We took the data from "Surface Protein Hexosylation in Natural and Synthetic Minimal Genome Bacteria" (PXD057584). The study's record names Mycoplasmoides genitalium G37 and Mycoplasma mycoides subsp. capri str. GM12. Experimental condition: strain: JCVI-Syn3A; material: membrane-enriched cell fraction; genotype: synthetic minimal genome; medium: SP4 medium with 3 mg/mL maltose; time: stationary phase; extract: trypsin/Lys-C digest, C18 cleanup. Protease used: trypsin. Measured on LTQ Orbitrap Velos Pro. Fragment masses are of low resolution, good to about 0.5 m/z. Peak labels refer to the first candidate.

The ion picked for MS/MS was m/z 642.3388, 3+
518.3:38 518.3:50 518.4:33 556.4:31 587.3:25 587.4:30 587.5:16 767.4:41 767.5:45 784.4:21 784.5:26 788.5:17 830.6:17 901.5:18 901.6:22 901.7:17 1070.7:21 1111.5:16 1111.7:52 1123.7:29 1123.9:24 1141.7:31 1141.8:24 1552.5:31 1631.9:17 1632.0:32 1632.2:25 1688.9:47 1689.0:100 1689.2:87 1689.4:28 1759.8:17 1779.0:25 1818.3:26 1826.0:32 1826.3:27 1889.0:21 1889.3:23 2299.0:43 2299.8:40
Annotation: y5 587.4, y10 1141.7, y14 1632.0, b6 784.5, b9 1123.7, b15 1779.0
Peptide: (+57.02)-VHFELTPELSKPEVDK
How sure: 0.25
Alternatives: VH(+57.02)FELTPELSKPEVDK - 0.10
Measured neutral mass: 1923.995 Da